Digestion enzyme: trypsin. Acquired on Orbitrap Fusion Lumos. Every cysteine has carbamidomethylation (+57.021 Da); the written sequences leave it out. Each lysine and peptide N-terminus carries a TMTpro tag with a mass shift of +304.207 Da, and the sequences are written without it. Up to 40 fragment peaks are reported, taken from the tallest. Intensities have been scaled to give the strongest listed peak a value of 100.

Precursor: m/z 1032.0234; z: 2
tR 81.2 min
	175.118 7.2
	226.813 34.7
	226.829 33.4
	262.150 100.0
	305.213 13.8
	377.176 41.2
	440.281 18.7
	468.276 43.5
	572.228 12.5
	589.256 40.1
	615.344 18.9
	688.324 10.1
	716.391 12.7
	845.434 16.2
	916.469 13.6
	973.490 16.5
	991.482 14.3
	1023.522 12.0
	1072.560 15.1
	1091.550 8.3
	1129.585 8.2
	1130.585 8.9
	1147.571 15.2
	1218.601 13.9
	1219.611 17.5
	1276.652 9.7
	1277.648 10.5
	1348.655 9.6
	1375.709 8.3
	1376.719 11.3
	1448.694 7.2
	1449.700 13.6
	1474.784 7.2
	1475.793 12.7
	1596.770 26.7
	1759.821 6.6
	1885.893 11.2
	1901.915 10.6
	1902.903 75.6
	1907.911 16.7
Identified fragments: 175.118 y1 | 262.150 y2 | 305.213 tag ion | 377.176 y3 | 440.281 a1 | 468.276 b1 | 572.228 y5-NH3 | 589.256 y5 | 615.344 b2 | 688.324 y6 | 716.391 b3 | 845.434 b4 | 916.469 b5 | 973.490 b6 | 991.482 y9 | 1072.560 b7 | 1129.585 b8 | 1130.585 b8 iso1 | 1147.571 y11 | 1218.601 y12 | 1219.611 y12 iso1 | 1276.652 b9 | 1277.648 b9 iso1 | 1375.709 b10 | 1376.719 b10 iso1 | 1448.694 y14 | 1474.784 b11 | 1475.793 b11 iso1
Best candidate: YFTEAGVGFVVPDDSR - 99%
Formula: C88[13C]7H140N20[15N]2O29
Mass error: -0.5 ppm
Intensity explained: 67%
Bonds covered: 14 of 15
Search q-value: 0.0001